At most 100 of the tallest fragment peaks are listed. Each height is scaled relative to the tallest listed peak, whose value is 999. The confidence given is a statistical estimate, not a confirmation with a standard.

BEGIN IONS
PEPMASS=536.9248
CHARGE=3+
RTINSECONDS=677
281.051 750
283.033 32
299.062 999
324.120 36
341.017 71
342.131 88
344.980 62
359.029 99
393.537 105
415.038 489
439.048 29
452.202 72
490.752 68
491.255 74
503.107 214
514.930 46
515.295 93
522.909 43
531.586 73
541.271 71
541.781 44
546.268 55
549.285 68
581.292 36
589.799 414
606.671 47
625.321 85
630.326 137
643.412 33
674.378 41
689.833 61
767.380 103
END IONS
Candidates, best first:
* ETEAPTGGVHPDAATR | probable, 90%
PTMs: none; Chemical formula: C66H105N21O26; Mass error: -0.9 ppm; Share of listed intensity explained: 25%; Backbone bonds with an ion: 7 of 15; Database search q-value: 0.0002; Residues whose order the peaks leave open: E1-T2, G7-V9, P11-R16
Peak annotations: y6 (630.326), y7 (767.380), y10(2+) (490.752), y11(2+) (541.271), y12(2+) (589.799), y13(2+) (625.321), y14(2+) (689.833), y12-NH3(2+) (581.292), b3-H2O (342.131), y10(2+) 13C (491.255)

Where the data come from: The sample was prepared from Myxococcus xanthus DK 1622. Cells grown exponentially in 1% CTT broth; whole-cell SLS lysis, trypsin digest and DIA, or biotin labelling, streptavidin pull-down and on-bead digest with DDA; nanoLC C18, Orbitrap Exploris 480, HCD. The sample: strain: DK1622 background; material: cells. The digestion used trypsin. Acquired on Orbitrap Exploris 480 with HCD.